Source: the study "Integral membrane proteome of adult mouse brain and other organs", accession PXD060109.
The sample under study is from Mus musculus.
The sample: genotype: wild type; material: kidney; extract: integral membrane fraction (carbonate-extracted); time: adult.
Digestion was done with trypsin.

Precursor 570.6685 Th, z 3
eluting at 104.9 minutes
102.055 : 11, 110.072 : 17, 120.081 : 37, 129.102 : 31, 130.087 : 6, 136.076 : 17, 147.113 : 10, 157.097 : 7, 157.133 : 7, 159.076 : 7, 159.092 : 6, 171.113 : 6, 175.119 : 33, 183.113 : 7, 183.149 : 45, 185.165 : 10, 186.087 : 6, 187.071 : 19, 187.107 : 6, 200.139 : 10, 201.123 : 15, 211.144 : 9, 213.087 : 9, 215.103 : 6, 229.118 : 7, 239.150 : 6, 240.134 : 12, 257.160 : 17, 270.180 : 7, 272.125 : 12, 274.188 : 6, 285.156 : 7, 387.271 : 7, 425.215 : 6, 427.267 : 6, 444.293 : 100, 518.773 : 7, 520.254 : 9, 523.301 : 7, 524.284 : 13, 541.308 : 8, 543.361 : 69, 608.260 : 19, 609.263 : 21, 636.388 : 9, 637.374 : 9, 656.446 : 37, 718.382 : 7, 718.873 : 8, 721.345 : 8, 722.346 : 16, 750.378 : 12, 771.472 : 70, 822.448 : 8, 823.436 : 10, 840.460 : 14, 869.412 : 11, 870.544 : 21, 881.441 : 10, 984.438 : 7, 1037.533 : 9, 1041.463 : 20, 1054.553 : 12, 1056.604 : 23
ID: QKGQVLGEVDLVGIVR (confident)
PTMs: none
Calculated monoisotopic mass: 1708.9836 Da
Precursor mass error: +0.1 ppm
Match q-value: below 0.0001
Source protein: Surfeit locus protein 1 (Surf1, P09925)
Position in protein: 199-214
Neutral mass: 1708.984 Da
Order taken from the database: Q1-K2, G3-V5, G7-E8
Explained peaks:
175.12: y1
274.19: y2
387.27: y3
444.29: y4
543.36: y5
656.45: y6
771.47: y7
870.54: y8
1056.60: y10
257.16: b2
541.31: b5
840.46: b8
1054.55: b10
427.27: y4-NH3
239.15: b2-H2O
240.13: b2-NH3
120.08: b2-H2O++
425.22: b4-NH3
523.30: b5-H2O
524.28: b5-NH3
636.39: b6-H2O
822.45: b8-H2O
823.44: b8-NH3
1037.53: b10-NH3
518.77: b10-H2O++
129.10: internal VG-CO
157.10: internal VG
159.08: internal GE-CO
171.11: internal LG
186.09: internal GQ
187.07: internal GE
187.11: internal VD-CO
201.12: internal EV-CO
215.10: internal VD
229.12: internal EV
270.18: internal VLG
285.16: internal GQV
102.06: Imm-E